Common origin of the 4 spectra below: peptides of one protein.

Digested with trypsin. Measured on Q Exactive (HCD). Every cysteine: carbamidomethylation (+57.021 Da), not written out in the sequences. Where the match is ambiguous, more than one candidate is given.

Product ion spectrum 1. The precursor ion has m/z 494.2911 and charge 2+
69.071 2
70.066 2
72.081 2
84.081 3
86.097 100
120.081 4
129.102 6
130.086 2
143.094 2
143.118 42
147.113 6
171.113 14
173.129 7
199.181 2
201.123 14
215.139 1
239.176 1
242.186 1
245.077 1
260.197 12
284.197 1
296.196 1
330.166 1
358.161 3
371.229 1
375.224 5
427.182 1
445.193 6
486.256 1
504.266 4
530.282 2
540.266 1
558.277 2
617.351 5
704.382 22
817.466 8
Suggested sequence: GLISLEDLK, very strong, 99%
Annotation: imm L/I = 86.097 | a2 = 143.118 | y6 = 704.382 | b2 = 171.113 | internal-IS = 201.123 | y2 = 260.197 | y7 = 817.466 | internal-IS-CO = 173.129 | y1 = 147.113 | y1-H2O = 129.102 | internal-SLED = 445.193 | y5 = 617.351 | y3 = 375.224 | y4 = 504.266 | imm K-NH3 = 84.081 | internal-LED = 358.161 | y1-NH3 = 130.086 | internal-ED = 245.077 | b3 = 284.197 | internal-SLE = 330.166 | y2-H2O = 242.186 | y4-H2O = 486.256 | b4 = 371.229

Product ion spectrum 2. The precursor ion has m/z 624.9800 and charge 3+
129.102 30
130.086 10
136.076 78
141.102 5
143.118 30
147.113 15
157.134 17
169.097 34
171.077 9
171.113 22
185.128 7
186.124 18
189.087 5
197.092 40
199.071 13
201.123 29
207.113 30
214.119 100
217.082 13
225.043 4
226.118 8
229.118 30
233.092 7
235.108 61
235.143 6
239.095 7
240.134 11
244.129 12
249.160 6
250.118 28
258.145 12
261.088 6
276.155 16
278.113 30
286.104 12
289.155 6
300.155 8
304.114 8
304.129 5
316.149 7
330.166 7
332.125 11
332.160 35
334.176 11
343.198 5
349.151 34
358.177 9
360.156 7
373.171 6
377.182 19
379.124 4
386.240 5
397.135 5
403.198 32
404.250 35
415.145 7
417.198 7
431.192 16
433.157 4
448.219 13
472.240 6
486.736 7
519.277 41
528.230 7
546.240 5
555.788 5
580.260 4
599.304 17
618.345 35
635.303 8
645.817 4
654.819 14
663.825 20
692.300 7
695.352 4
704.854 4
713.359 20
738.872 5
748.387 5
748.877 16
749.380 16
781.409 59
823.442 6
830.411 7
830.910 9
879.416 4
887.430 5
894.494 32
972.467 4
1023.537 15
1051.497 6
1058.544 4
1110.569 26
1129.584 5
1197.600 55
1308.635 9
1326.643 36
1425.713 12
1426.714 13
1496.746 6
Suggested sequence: VNYAVESSELYVDKEK, very strong, 99%
Annotation: b2 = 214.119 | imm Y = 136.076 | internal-YA = 235.108 | y6 = 781.409 | y10 = 1197.600 | y4 = 519.277 | b2-NH3 = 197.092 | y11 = 1326.643 | y5 = 618.345 | y3 = 404.250 | internal-NYA = 349.151 | y7 = 894.494 | internal-AV-CO = 143.118 | internal-NY = 278.113 | internal-YA-CO = 207.113 | y1-H2O = 129.102 | internal-VE = 229.118 | internal-VE-CO = 201.123 | internal-NY-CO = 250.118 | y9 = 1110.569 | internal-AV = 171.113 | y11²⁺ = 663.825 | y12²⁺ = 713.359 | b3 = 377.182 | a2 = 186.124 | y10²⁺ = 599.304 | b4-NH3 = 431.192 | y2 = 276.155 | y13²⁺+i = 749.380 | y13²⁺ = 748.877 | y1 = 147.113 | y8 = 1023.537 | y11-H2O²⁺ = 654.819 | internal-ES-H2O = 199.071 | internal-ES = 217.082 | y12+i = 1426.714 | b4 = 448.219 | y2-H2O = 258.145 | internal-ESS-H2O = 286.104 | y12 = 1425.713 | internal-DK = 244.129 | internal-YAV = 334.176 | y1-NH3 = 130.086 | y11-H2O = 1308.635 | y14²⁺+i = 830.910 | internal-AVE = 300.155 | internal-ESS = 304.114 | y14²⁺ = 830.411 | internal-VES = 316.149 | internal-SEL = 330.166 | internal-SSEL = 417.198 | b3-NH3 = 360.156 | y13 = 1496.746 | internal-VDKE = 472.240 | internal-DKE = 373.171 | internal-VDK = 343.198 | y15²⁺ = 887.430 | y3-H2O = 386.240 | internal-ES-CO = 189.087 | y9²⁺ = 555.788 | internal-ESSE = 433.157

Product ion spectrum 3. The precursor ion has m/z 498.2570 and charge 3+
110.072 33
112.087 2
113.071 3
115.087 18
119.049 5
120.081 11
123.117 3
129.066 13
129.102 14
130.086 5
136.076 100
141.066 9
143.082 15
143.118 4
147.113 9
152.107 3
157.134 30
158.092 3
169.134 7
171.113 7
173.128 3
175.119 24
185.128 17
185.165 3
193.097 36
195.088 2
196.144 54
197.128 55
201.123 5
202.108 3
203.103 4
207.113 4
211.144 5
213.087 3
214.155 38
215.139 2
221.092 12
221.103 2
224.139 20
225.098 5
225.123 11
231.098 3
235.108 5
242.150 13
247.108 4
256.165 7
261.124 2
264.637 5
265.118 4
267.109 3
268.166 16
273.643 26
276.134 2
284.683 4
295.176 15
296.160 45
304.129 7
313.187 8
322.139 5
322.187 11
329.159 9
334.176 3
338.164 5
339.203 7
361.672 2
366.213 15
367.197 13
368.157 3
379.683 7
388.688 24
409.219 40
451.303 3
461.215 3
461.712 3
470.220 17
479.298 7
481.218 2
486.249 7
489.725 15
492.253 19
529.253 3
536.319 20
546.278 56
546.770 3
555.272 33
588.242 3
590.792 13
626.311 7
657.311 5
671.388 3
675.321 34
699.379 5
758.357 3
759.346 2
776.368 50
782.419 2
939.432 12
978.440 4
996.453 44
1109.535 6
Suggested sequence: QLAALGYTEHSFR, very strong, 99%
Annotation: imm Y = 136.076 | y4 = 546.278 | y6 = 776.368 | b3-NH3 = 296.160 | y8 = 996.453 | y3 = 409.219 | a2 = 214.155 | internal-GY-CO = 193.097 | y5 = 675.321 | y9²⁺ = 555.272 | imm H = 110.072 | internal-LA-CO = 157.134 | y4²⁺ = 273.643 | y1 = 175.119 | y6²⁺ = 388.688 | b2-H2O = 224.139 | b6-H2O = 536.319 | prec-H2O³⁺ = 492.253 | internal-AA-CO = 115.087 | y7²⁺ = 470.220 | internal-LA = 185.128 | y8-H2O²⁺ = 489.725 | internal-AA = 143.082 | b4-H2O = 366.213 | b3-H2O = 295.176 | b2 = 242.150 | y10²⁺ = 590.792 | b4-NH3 = 367.197 | y7 = 939.432 | internal-GY = 221.092 | y2 = 322.187 | b2-NH3 = 225.123 | imm F = 120.081 | y5-H2O²⁺ = 329.159 | b3 = 313.187 | b5-H2O = 479.298 | internal-LG = 171.113 | y11²⁺ = 626.311 | y6-H2O²⁺ = 379.683 | internal-LAA = 256.165 | internal-GYT-H2O = 304.129 | y9 = 1109.535 | internal-SF = 235.108 | y5²⁺ = 338.164 | y4-H2O²⁺ = 264.637 | internal-HS = 225.098 | y5-H2O = 657.311 | internal-GYT = 322.139 | b7-H2O = 699.379 | internal-LG-CO = 143.118 | internal-SF-CO = 207.113 | internal-YT = 265.118 | internal-YT-H2O = 247.108 | y8-H2O = 978.440 | internal-TE-CO = 203.103 | y6-H2O = 758.357 | internal-EH = 267.109 | internal-TE = 231.098 | y4-NH3 = 529.253 | internal-TE-H2O = 213.087 | internal-TEH = 368.157 | internal-LGY = 334.176 | y1-NH3 = 158.092 | y7-H2O²⁺+i = 461.712 | y7-H2O²⁺ = 461.215 | imm R-NH3 = 112.087 | y6-NH3 = 759.346

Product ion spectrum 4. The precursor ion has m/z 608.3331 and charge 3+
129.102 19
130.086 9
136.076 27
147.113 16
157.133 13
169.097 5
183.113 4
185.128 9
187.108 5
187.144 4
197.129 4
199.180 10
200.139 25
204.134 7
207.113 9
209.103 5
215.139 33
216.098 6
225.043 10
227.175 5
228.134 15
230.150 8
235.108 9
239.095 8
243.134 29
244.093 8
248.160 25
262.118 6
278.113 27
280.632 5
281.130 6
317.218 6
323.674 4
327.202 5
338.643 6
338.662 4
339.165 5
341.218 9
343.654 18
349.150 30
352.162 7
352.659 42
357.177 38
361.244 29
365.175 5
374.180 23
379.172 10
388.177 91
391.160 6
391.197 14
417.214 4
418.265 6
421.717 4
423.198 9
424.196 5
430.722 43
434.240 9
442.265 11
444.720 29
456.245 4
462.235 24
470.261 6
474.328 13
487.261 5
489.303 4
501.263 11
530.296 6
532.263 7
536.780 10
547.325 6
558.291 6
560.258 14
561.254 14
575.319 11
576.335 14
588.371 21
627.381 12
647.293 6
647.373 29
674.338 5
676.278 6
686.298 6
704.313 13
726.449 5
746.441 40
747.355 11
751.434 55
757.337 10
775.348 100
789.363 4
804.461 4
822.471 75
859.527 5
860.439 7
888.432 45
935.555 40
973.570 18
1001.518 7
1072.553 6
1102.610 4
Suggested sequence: VDHAHSGAILAYNILTK, very strong, 99%
Annotation: b8 = 775.348 | b8²⁺ = 388.177 | y7 = 822.471 | y6 = 751.434 | b9 = 888.432 | b7²⁺ = 352.659 | y8 = 935.555 | internal-LT = 215.139 | internal-AYN = 349.150 | b9²⁺ = 444.720 | y3 = 361.244 | imm Y = 136.076 | internal-YN = 278.113 | internal-NI-CO = 200.139 | y2 = 248.160 | internal-LAYN = 462.235 | y5 = 588.371 | y1-H2O = 129.102 | b7-H2O²⁺ = 343.654 | y1 = 147.113 | internal-NI = 228.134 | internal-YNI = 391.197 | b5 = 560.258 | internal-AI-CO = 157.133 | b7 = 704.313 | y4 = 474.328 | a8 = 747.355 | b10²⁺ = 501.263 | internal-NILT = 442.265 | b11²⁺ = 536.780 | b8-H2O = 757.337 | internal-IL-CO = 199.180 | b8-H2O²⁺ = 379.172 | internal-AY = 235.108 | b4 = 423.198 | internal-AY-CO = 207.113 | y1-NH3 = 130.086 | internal-AI = 185.128 | internal-NIL = 341.218 | y2-H2O = 230.150 | a5 = 532.263 | b10 = 1001.518 | b3 = 352.162 | a9 = 860.439 | internal-SGA = 216.098 | b6 = 647.293 | b11 = 1072.553 | b7-H2O = 686.298 | internal-HA = 209.103 | internal-IL = 227.175 | a2 = 187.108 | b5²⁺ = 280.632 | y7-H2O = 804.461 | internal-LT-H2O = 197.129 | internal-LT-CO = 187.144
Likely also present: IENIVASATLGK (2+), giving y2 = 204.134 | b2 = 243.134 | y3 = 317.218 | b3 = 357.177 | y4 = 418.265 | b4 = 470.261 | y5 = 489.303 | y6 = 576.335 | y7 = 647.373 | y8 = 746.441 | y9 = 859.527 | y10 = 973.570 | y11 = 1102.610

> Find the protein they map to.
Metal dependent phosphohydrolase (Cthe_0905, A3DDW0, Acetivibrio thermocellus).

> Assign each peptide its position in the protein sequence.
GLISLEDLK (2-10), QLAALGYTEHSFR (25-37), VDHAHSGAILAYNILTK (79-95), VNYAVESSELYVDKEK (155-170).

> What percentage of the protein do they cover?
They cover 25% of the protein, 55 of its 221 residues.